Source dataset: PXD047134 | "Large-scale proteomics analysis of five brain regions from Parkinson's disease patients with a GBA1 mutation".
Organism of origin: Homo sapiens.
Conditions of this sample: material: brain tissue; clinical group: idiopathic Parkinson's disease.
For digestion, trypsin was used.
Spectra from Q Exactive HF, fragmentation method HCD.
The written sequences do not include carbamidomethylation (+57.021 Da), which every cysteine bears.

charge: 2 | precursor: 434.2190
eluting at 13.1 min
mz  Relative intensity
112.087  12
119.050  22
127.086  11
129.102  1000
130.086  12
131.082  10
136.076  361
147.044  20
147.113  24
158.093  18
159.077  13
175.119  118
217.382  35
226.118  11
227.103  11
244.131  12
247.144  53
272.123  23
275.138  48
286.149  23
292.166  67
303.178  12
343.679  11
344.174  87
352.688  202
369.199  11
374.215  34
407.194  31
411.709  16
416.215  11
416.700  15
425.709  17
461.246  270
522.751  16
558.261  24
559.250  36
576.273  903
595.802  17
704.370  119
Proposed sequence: YKDSAQR
P(correct): 99%
Theoretical neutral mass: 866.4246 Da
Mass error: -1.4 ppm
Matched intensity: 65%
Bond coverage: 6 of 6
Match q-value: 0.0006
From protein: Sodium/potassium-transporting ATPase subunit beta-1 (ATP1B1, P05026)
Stretches of unproven order: none
Annotation:
| m/z | ion |
|---|---|
| 112.087 | imm. R-NH3 |
| 131.082 | int SA-CO |
| 136.076 | imm. Y |
| 158.093 | y1-NH3 |
| 159.077 | int SA |
| 175.119 | y1 |
| 244.131 | int KD |
| 275.138 | b2-NH3 |
| 286.149 | y2-NH3 |
| 292.166 | b2 |
| 303.178 | y2 |
| 343.679 | y6-H2O++ |
| 344.174 | y6-NH3++ |
| 352.688 | y6++ |
| 374.215 | y3 |
| 407.194 | b3 |
| 425.709 | parent-NH3++ |
| 461.246 | y4 |
| 558.261 | y5-H2O |
| 559.250 | y5-NH3 |
| 576.273 | y5 |
| 704.370 | y6 |